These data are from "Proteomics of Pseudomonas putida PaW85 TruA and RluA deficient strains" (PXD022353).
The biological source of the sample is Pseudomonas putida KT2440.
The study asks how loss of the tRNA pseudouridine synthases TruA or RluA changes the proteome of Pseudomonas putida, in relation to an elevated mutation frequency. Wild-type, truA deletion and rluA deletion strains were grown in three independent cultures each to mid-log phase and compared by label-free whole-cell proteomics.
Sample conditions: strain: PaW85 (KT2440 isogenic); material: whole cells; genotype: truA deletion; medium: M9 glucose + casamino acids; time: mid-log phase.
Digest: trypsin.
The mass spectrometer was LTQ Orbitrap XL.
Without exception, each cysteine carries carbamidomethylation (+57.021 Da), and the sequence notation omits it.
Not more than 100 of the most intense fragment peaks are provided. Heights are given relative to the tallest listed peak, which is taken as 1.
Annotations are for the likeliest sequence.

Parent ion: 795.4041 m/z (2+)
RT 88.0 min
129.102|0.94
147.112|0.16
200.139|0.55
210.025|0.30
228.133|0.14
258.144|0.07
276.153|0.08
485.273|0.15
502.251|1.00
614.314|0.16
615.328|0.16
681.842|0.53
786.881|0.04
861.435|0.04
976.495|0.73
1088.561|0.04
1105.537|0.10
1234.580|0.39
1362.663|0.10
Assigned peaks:
y_1 +K 147.112
y_2 +E 276.153
y_4 +PE 502.251
y_5 +L 615.328
y_8 +PTY 976.495
y_9 +E 1105.537
y_10 +E 1234.580
y_11 +K 1362.663
y_11^2 681.842
b_2 +NL 228.133
b_4 +KE 485.273
b_5 +E 614.314
b_9 1088.561
y_1-18 129.102
y_2-18 258.144
y_7-18 861.435
a_2 200.139
precursor-17^2 786.881
Candidate: NLKEEPTYLPEEK
Match confidence: favoured
Could also be: NLKEEPTYIPEEK (outside chance)